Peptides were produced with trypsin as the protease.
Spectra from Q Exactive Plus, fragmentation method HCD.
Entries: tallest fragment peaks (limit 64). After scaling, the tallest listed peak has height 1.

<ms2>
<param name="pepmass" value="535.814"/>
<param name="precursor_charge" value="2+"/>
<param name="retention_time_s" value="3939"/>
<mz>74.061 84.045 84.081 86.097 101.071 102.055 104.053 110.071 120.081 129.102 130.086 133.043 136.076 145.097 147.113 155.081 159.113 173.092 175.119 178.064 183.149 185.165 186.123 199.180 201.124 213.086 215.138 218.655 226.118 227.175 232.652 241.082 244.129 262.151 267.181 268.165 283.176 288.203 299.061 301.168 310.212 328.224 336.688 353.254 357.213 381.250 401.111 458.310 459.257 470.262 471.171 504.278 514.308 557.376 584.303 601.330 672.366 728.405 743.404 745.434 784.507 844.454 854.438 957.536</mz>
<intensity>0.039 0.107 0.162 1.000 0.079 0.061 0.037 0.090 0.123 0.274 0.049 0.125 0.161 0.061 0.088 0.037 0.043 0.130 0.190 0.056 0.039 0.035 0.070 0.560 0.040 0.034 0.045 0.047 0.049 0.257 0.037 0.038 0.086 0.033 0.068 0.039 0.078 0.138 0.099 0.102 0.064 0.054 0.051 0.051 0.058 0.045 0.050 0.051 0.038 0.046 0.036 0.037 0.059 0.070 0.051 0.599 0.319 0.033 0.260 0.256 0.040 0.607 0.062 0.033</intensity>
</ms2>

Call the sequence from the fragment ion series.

A neutral mass of 1069.613 Da follows from the precursor at m/z 535.814 with charge 2+.

y-ion series, C-terminus onward, starting at 19.018 (water plus a proton):
y1 175.119: +156.101 = R
y2 288.203: +113.084 = L/I
y4 504.278: +216.075 = a mass that would fit D + T, or E + S
y5 601.330: +97.052 = P
y6 672.366: +71.036 = A
y7 743.404: +71.038 = A
y8 844.454: +101.050 = T
y9 957.536: +113.082 = L/I
Last y -> MH+ (whole peptide): 113.08 = L/I

Start at 1.007 (a proton) and follow the b series from the N-terminus:
b2 227.175: +226.168 = maybe L/I + L/I
b3 328.224: +101.049 = T

Combined: LLTAAP(216.075 Da)LR. These steps give only the mass of each gap. I and L are not distinguished.

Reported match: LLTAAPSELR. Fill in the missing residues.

216.075 Da is SE, whose residues add up to 216.075.
Whole peptide: calculated 1069.613 Da, measured 1069.613.

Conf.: 0.99
Explained peaks: Imm-L/I = 86.097, y8 = 844.454, y5 = 601.330, a2 = 199.180, y6 = 672.366, y7 = 743.404, b2 = 227.175, y1 = 175.119, y2 = 288.203, int TA = 173.092, Imm-E-H2O = 84.045, y5++ = 301.168, int TAA = 244.129, b3-H2O = 310.212, int TA-CO = 145.097, Imm-E = 102.055, int LTAA = 357.213, b3 = 328.224, y6++ = 336.688, y5-NH3 = 584.303, int TAA-H2O = 226.118, y9-H2O++ = 470.262, b4-H2O = 381.250, int LT = 215.138, Imm-T = 74.061, int TA-H2O = 155.081, y4 = 504.278, y9 = 957.536